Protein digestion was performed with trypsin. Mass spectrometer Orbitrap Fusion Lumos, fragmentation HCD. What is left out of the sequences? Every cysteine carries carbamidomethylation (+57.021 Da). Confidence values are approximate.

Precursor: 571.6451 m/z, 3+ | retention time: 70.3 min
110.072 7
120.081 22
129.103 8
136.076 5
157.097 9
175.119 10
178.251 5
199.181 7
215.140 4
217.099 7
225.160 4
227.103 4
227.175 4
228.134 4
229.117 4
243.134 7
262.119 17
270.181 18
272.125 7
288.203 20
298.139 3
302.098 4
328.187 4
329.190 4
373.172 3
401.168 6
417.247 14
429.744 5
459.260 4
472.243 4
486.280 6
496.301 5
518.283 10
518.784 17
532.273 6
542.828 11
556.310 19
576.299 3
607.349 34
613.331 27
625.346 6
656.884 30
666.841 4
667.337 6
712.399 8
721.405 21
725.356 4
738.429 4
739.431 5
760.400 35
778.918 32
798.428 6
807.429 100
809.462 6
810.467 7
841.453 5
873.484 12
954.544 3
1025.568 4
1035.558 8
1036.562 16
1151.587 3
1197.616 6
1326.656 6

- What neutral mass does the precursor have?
  1711.913 Da, calculated as (m/z − 1.00728) × 3.

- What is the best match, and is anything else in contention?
  VGDEVEIIGLRDEIR
ID confidence: confident, 99%
Also possible: none found

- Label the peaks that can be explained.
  {"y1": 175.119, "y2": 288.203, "y3": 417.247, "y4": 532.273, "y7 2+": 429.744, "y9 2+": 542.828, "y10 2+": 607.349, "y11 2+": 656.884, "y12 2+": 721.405, "y13 2+": 778.918, "y14 2+": 807.429, "b2": 157.097, "b3": 272.125, "b4": 401.168, "y7-NH3": 841.453, "y8-NH3": 954.544, "y12-H2O 2+": 712.399, "y14-H2O 2+": 798.428, "a2": 129.103, "a4": 373.172, "internal II-CO": 199.181, "internal EI-CO": 215.140, "internal II": 227.175, "internal EV": 229.117, "internal EI": 243.134, "internal GDE": 302.098}
Probable second peptide in the scan: FNVQADPEALEHLAR [z=3] - b2 262.119, y4 496.301, y5 625.346, y6 738.429, y7 809.462, y9 1035.558